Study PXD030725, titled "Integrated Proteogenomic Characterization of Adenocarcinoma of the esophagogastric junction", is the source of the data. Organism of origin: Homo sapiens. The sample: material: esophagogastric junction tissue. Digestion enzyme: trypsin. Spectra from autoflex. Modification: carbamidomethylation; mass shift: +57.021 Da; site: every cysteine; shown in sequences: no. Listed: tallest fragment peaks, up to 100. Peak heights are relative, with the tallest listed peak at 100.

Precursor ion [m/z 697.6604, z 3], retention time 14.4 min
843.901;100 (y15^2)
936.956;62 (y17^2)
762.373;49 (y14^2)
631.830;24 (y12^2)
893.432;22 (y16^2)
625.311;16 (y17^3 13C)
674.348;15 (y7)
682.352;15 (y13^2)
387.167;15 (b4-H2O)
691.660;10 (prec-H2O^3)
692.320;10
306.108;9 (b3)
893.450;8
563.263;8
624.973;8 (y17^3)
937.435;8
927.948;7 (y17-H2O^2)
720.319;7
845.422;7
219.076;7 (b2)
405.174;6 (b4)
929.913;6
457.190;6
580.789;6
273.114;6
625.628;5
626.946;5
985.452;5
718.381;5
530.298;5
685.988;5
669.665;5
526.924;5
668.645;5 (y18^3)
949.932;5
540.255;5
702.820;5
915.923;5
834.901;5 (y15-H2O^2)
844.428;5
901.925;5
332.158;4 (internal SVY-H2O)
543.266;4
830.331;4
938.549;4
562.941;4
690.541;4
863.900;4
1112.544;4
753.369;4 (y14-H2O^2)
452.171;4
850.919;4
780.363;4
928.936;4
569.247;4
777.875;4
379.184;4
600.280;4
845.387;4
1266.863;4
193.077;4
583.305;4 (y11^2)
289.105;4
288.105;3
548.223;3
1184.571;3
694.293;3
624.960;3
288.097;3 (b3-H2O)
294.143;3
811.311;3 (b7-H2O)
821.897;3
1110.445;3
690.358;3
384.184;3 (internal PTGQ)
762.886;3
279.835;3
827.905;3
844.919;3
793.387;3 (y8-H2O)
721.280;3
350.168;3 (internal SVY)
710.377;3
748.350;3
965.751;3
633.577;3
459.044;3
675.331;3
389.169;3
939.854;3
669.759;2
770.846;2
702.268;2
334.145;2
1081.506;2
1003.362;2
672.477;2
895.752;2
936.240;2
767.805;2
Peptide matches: {"SMSVYCTPTRPHPTGQGSK": "90%"}
Calculated monoisotopic mass: 2089.9673 Da
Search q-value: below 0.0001
Protein match: Sarcoplasmic/endoplasmic reticulum calcium ATPase 3 (ATP2A3, Q93084)
Observed mass: 2089.959 Da
Order not shown by the fragments: T9-H12, P13-K19